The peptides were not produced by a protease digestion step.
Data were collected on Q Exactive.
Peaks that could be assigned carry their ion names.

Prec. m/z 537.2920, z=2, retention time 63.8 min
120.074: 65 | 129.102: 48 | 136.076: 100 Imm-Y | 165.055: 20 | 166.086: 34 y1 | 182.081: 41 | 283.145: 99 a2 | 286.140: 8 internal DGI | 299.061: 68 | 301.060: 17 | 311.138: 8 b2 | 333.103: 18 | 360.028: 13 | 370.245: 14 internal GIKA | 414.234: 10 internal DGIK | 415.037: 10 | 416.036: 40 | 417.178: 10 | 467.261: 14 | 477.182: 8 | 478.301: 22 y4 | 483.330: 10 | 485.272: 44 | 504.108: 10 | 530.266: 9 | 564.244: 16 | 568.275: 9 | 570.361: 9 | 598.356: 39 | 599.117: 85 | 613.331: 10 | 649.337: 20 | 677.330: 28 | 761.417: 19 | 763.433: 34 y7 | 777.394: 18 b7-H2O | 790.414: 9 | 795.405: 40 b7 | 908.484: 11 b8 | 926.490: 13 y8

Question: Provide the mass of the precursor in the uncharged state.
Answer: The value is 1072.569 Da, the product of (m/z − 1.00728) and 2.

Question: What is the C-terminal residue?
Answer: Phenylalanine (F)

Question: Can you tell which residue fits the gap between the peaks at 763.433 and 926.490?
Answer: Here the gap is 163.057, a match for tyrosine (Y) with its residue mass of 163.063.

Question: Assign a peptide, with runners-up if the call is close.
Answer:
- FYDGIKAIF - 99%

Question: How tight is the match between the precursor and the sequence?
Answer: The deviation from the calculated m/z of 537.2869 is +9.4 ppm.